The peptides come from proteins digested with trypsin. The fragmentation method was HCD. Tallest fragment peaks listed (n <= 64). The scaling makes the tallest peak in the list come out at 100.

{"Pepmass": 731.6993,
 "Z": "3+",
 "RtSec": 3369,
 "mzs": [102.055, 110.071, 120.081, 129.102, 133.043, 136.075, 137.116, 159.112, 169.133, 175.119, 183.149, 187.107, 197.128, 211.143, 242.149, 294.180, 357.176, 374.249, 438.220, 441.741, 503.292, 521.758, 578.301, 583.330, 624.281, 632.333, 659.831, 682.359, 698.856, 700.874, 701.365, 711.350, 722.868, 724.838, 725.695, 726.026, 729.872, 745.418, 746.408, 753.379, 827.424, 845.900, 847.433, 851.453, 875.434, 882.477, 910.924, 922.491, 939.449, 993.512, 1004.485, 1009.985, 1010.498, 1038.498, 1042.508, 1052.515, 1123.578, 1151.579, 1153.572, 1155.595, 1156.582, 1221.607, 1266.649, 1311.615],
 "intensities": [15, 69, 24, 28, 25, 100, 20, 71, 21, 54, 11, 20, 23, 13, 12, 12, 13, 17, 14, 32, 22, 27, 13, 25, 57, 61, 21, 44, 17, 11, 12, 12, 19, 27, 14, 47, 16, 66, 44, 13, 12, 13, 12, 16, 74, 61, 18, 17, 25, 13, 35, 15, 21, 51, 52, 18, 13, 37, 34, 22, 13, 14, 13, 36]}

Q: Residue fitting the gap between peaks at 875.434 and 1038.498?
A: The spacing of 163.064 matches tyrosine (Y), whose residue mass is 163.063.

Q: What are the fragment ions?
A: {"imm. Y": 136.075, "b7": 875.434, "imm. H": 110.071, "y6": 745.418, "y5": 632.333, "y7": 882.477, "y1": 175.119, "y8": 1042.508, "b8": 1038.498, "prec-17(3+)": 726.026, "b9": 1151.579, "b10": 1311.615, "y7(2+)": 441.741, "b11(2+)": 724.838, "y8(2+)": 521.758, "b5": 583.330, "imm. C(cam)": 133.043, "y9": 1155.595, "y4": 503.292, "a8": 1010.498, "y10(2+)": 659.831, "y3": 374.249, "imm. E": 102.055, "b16(2+)": 1009.985, "prec-18(3+)": 725.695, "b7(2+)": 438.220, "y9(2+)": 578.301, "b13(2+)": 845.900}

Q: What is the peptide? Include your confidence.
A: RQNIAYEYLC(+57.02)HLEEAKR
Chance of being right: 99%
Could also be: none close